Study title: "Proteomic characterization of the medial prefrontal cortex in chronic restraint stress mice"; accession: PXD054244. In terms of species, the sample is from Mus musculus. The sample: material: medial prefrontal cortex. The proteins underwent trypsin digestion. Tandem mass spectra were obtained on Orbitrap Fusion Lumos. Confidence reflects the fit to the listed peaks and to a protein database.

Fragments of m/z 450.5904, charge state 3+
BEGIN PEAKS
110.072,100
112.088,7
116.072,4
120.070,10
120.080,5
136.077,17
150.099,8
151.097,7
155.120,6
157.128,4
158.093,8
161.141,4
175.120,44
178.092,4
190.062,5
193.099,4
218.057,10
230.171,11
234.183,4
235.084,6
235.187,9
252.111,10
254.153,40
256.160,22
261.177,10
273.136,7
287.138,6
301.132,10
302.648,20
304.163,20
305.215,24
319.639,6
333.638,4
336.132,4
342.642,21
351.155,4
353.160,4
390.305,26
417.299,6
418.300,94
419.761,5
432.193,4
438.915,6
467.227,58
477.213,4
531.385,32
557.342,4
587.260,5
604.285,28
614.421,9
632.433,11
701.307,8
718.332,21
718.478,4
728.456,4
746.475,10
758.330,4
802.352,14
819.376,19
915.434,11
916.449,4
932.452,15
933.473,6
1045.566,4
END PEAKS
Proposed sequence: (+304.21)-LLTNHYER
Chance of being right: 99%
PTMs: a TMTpro tag on the N-terminus; Formula: C54[13C]7H97N15[15N]2O17; Error: +5.2 ppm; Intensity explained: 72%; Cleavages seen: 7 of 7; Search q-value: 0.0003; Residues the ladder does not order: none
Labelled peaks: 110.072 Imm-H, 112.088 Imm-R-17, 136.077 Imm-Y, 158.093 y(1)-17, 175.120 y(1), 252.111 int(NH), 273.136 int(HY-28), 287.138 y(2)-17, 301.132 int(HY), 302.648 y(4)^2, 304.163 y(2), 305.215 tag ion, 351.155 y(5)-17^2, 353.160 int(TNH), 390.305 a(1), 418.300 b(1), 467.227 y(3), 531.385 b(2), 587.260 y(4)-17, 604.285 y(4), 614.421 b(3)-18, 632.433 b(3), 701.307 y(5)-17, 718.332 y(5), 718.478 a(4), 728.456 b(4)-18, 746.475 b(4), 802.352 y(6)-17, 819.376 y(6), 915.434 y(7)-17, 932.452 y(7)